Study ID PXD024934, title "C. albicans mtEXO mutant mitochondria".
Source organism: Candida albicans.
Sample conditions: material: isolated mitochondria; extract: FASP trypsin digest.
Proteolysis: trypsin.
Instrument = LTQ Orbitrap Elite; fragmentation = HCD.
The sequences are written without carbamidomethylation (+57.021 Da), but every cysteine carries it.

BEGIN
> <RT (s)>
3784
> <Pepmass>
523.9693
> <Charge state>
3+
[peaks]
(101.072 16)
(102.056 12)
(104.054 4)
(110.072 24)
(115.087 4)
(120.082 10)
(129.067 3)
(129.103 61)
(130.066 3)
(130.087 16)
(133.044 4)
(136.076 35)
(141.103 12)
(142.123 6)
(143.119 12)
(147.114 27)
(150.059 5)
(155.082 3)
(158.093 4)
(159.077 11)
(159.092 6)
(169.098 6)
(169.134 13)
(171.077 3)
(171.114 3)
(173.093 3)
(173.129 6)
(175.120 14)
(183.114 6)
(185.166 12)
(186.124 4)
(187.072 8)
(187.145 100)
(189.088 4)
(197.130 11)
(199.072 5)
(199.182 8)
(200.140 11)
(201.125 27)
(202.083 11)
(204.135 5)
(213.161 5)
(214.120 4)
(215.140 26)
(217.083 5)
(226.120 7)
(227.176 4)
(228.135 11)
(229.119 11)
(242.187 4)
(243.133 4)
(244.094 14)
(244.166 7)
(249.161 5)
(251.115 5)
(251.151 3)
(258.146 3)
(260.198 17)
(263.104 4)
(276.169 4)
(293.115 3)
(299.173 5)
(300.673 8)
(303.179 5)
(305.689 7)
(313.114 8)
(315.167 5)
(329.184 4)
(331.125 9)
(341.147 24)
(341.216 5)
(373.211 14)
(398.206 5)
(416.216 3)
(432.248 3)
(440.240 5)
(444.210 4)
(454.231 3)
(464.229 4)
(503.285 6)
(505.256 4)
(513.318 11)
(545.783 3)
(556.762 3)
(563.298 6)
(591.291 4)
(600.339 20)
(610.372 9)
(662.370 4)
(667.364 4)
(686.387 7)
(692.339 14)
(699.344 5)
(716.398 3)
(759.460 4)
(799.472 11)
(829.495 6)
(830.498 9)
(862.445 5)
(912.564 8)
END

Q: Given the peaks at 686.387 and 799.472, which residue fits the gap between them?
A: Subtraction gives 113.085, which matches the residue mass of leucine or isoleucine (L/I) (113.084).

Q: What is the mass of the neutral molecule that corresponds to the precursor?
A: The m/z less the proton mass (1.00728), all multiplied by 3, is 1568.886 Da.

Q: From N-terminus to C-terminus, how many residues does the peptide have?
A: Peptide length = 14 residues.

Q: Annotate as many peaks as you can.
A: y(1)+ 147.114; y(3)+ 373.211; y(6)+ 686.387; y(7)+ 799.472; y(8)+ 912.564; b(2)+ 215.140; y(1)-H2O+ 129.103; y(1)-NH3+ 130.087; y(2)-H2O+ 258.146; b(2)-H2O+ 197.130; a(2)+ 187.145; int(INA) 299.173; int(ESN-H2O) 313.114; int(SNI) 315.167; int(ESN) 331.125; int(IESN) 444.210; immonium E 102.056

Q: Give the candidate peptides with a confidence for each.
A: TIESNIIINAKPEK [99%]

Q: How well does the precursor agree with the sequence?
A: Expected m/z 523.9664; deviation +5.5 ppm.

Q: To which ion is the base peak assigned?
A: The ion a(2)+ gives the peak at m/z 187.145; it corresponds to the first 2 residues (TI), charge 1+, minus CO.

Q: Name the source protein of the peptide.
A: SRPBCC domain-containing protein (CAALFM_C403370CA, A0A1D8PLT3), residues 3 to 16.